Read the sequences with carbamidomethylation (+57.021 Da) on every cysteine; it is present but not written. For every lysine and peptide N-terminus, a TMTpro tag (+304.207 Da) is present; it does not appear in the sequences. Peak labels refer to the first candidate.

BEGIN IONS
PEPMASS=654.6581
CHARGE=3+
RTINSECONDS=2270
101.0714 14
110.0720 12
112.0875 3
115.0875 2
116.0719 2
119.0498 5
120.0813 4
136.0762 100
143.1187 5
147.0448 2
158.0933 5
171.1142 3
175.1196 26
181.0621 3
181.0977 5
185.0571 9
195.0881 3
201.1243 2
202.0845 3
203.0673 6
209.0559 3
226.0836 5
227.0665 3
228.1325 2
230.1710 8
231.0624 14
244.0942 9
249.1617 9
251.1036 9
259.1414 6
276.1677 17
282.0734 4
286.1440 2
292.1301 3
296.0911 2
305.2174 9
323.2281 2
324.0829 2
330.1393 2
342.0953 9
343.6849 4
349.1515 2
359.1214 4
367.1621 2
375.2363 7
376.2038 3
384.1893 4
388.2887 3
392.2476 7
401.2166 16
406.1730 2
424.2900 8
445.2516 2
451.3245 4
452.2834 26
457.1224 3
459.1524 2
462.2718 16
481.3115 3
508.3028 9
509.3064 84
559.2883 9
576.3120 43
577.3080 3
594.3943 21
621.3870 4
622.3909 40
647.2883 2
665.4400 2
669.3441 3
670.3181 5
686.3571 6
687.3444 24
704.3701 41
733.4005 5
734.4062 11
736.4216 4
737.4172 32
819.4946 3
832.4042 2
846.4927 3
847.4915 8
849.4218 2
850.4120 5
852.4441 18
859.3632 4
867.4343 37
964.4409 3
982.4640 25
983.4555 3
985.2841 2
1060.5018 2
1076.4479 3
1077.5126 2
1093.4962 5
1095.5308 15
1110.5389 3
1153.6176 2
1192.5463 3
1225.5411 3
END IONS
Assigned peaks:
mz,ion
175.1196,y1
276.1677,y2
375.2363,y3
462.2718,y4
576.3120,y5
704.3701,y6
867.4343,y7
982.4640,y8
1225.5411,y10
452.2834,b1
509.3064,b2
622.3909,b3
737.4172,b4
852.4441,b5
1095.5308,b7
158.0933,y1-NH3
259.1414,y2-NH3
559.2883,y5-NH3
686.3571,y6-H2O
687.3444,y6-NH3
343.6849,y6-H2O 2+
849.4218,y7-H2O
850.4120,y7-NH3
1093.4962,y9-NH3
1077.5126,b7-H2O
424.2900,a1
481.3115,a2
594.3943,a3
143.1187,GI-CO internal
171.1142,GI internal
201.1243,VT internal
202.0845,NS internal
203.0673,DD-CO internal
231.0624,DD internal
244.0942,DQ internal
292.1301,YQ internal
330.1393,QNS internal
359.1214,DDQ internal
406.1730,YQN internal
101.0714,immonium Q
112.0875,immonium R-NH3
120.0813,immonium F
136.0762,immonium Y
305.2174,cleaved tag
Sequence: FGIDDQDYQNSVTR
Posterior probability: 0.99
PTMs: only the fixed ones
Calculated monoisotopic mass: 1960.9451 Da
Observed mass: 1960.952 Da
Order taken from the database: none

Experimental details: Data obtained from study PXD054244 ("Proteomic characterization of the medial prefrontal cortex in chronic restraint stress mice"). Taxonomy: Mus musculus. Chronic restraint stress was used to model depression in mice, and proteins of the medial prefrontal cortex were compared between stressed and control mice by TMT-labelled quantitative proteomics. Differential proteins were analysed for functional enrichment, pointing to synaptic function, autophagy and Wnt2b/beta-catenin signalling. Medial prefrontal cortex lysed in SDS buffer with protease inhibitors, reduced with DTT, alkylated with iodoacetamide, acetone precipitated, digested, TMT labelled; LC-MS/MS on Orbitrap Fusion Lumos. The protein sample was treated with trypsin for digestion. Source instrument: Orbitrap Fusion Lumos.